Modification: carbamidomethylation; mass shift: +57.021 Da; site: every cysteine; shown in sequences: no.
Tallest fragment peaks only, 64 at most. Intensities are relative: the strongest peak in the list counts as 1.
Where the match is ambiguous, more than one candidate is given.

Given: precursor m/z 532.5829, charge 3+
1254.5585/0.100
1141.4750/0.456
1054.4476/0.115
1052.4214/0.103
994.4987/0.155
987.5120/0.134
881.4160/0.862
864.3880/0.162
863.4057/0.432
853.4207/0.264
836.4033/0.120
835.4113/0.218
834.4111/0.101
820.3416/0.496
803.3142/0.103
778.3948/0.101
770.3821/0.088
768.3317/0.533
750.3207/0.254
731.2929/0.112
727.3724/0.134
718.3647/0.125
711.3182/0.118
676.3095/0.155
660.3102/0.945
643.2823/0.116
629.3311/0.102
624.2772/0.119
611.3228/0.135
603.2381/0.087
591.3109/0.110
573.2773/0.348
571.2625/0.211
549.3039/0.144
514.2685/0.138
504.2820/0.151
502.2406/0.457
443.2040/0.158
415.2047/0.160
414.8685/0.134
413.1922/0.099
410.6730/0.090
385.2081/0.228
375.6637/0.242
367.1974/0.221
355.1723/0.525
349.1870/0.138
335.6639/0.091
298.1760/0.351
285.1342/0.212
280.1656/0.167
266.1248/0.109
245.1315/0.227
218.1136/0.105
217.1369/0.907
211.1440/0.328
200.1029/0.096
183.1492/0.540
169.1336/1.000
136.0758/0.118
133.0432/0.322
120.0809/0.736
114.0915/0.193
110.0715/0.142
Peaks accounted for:
ion	m/z
Imm-H	110.0715
Imm-F	120.0809
Imm-C(cam)	133.0432
y2-H2O	200.1029
a2	217.1369
y2	218.1136
b2	245.1315
internal PLS-H2O	280.1656
internal PLS	298.1760
y3	355.1723
internal PLSS	385.2081
y7 2+	410.6730
internal FHQ	413.1922
internal SAFH	443.2040
y4	502.2406
y5	573.2773
b6-H2O	611.3228
b6	629.3311
y6-NH3	643.2823
y6	660.3102
y12 2+	676.3095
y7-NH3	803.3142
y7	820.3416
y9	1054.4476
y10	1141.4750
y11	1254.5585
Putative peptide: LMPLSSFCSAFHQA (99%)
Modified residues: only the fixed ones | Precursor error: -0.2 ppm | Bonds covered: 11 of 13 | Protein's organism: Homo sapiens | Neutral mass: 1594.727 Da | Specificity: one end was not made by the enzyme

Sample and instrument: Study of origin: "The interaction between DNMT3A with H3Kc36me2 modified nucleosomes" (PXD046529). The sample under study is from Homo sapiens. Digestion protease: trypsin. MS instrument: Orbitrap Fusion Lumos.